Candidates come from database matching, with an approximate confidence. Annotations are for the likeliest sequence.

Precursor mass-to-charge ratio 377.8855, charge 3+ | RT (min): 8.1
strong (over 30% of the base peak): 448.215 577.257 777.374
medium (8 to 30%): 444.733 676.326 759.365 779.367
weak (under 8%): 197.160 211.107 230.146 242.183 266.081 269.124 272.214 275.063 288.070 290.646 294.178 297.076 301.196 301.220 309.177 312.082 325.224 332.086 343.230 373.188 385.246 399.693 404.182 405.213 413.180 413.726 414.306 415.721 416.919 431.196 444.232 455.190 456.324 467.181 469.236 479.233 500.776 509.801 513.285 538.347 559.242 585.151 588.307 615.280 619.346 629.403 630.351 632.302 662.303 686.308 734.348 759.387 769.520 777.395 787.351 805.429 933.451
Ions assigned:
444.232 y8-H2O^2
448.215 y4
500.776 y9-H2O^2
559.242 y5-H2O
577.257 y5
676.326 y6
759.365 y7-H2O
777.374 y7
First choice: LIKTVETRDG
Match confidence: highly likely
Theoretical neutral mass: 1130.6295 Da; Cleavages seen: 4 of 9; Protein match: Vimentin (Vim, P20152); Organism: Mus musculus; Stretches of unproven order: L1-K3, T7-G10

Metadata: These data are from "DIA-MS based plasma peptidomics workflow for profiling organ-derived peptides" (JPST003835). This one is from Mus musculus. Digestion enzyme: none used. Spectrometer: timsTOF HT.